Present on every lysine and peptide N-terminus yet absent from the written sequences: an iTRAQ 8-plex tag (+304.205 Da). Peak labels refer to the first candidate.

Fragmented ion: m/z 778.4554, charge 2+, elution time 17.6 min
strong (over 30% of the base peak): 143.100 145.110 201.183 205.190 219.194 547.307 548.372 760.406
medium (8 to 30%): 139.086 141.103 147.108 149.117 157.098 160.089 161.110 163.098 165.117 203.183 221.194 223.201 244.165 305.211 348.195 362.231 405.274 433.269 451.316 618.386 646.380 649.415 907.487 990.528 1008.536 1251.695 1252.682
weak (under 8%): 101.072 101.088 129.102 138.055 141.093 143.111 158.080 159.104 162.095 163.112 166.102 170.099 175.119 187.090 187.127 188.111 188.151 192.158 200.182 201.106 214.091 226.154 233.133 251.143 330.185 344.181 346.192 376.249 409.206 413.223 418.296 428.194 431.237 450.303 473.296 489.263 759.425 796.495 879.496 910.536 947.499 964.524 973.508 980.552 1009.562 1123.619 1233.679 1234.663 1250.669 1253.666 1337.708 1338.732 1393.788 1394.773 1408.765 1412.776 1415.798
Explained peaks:
* 451.316 = y1 +K
* 548.372 = y2 +P
* 649.415 = y3 +T
* 910.536 = y5 +NF
* 1123.619 = y7 +NV
* 362.231 = b1 +G
* 433.269 = b2 +A
* 547.307 = b3 +N
* 646.380 = b4 +V
* 907.487 = b6 +NF
* 1008.536 = b7 +T
* 990.528 = b7-H2O
* 405.274 = a2
* 618.386 = a4
* 879.496 = a6
* 305.211 = cleaved tag
Best candidate: GANVNFTPK (0.99)
Calculated monoisotopic mass: 1554.8980 Da | Intensity explained: 29% | Bond coverage: 7 of 8 | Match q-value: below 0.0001 | Precursor neutral mass: 1554.896 Da

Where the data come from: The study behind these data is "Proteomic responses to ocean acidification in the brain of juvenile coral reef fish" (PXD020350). Derived from Acanthochromis polyacanthus. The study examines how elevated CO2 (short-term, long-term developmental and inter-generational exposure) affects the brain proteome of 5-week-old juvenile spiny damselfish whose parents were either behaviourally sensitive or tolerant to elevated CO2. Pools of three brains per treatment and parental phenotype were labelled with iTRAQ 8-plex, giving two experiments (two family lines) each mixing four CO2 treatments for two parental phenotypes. Sample details: material: whole brain; time: juvenile, 5 weeks old; extract: protein, tryptic peptides, SCX fractionated; mixed channels: control and elevated CO2 (short-term, long-term, inter-generational) for sensitive and tolerant parental phenotypes. Cleavage enzyme: trypsin. Mass spectrometer used: Q Exactive HF.